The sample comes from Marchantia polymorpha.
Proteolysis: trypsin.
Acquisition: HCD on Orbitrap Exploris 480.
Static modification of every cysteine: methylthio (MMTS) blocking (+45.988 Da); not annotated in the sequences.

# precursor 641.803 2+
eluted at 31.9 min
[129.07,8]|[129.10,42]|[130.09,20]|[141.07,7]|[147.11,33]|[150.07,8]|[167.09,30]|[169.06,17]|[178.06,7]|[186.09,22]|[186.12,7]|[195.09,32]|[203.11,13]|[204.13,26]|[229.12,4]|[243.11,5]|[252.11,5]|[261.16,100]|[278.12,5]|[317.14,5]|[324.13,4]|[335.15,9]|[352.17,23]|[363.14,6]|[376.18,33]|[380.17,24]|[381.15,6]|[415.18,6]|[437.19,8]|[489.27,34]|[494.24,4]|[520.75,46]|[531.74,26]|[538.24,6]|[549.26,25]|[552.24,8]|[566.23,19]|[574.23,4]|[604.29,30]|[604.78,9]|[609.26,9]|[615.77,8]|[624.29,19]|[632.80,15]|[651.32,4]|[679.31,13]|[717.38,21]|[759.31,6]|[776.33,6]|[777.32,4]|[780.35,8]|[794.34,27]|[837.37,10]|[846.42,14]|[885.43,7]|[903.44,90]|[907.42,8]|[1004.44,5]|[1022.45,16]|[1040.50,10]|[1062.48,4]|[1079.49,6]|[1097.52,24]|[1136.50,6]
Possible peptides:
- GQGHGEIDLDGGK | 0.99
Modifications: none | Elemental formula: C52H83N17O21 | Species: Marchantia polymorpha
Identified fragments: y1 +K 147.11, y2 +G 204.13, y3 +G 261.16, y4 +D 376.18, y5 +L 489.27, y6 +D 604.29, y7 +I 717.38, y8 +E 846.42, y9 +G 903.44, y10 +H 1040.50, y10^2 520.75, y11 +G 1097.52, y11^2 549.26, b2 +GQ 186.09, b3 +G 243.11, b4 +H 380.17, b5 +G 437.19, b6 +E 566.23, b7 +I 679.31, b8 +D 794.34, b9 +L 907.42, b10 +D 1022.45, b12 +GG 1136.50, y1-H2O 129.10, y1-NH3 130.09, y2-H2O 186.12, y9-H2O 885.43, y12-NH3^2 604.78, b2-NH3 169.06, b4-NH3 363.14, b8-H2O 776.33, b8-NH3 777.32, b10-H2O 1004.44, a4 352.17, a6 538.24, a7 651.32, p-H2O^2 632.80, int GH-CO 167.09, int GH 195.09, int ID 229.12, int GHG 252.11, int HGE 324.13, int GHGE 381.15, int GEID 415.18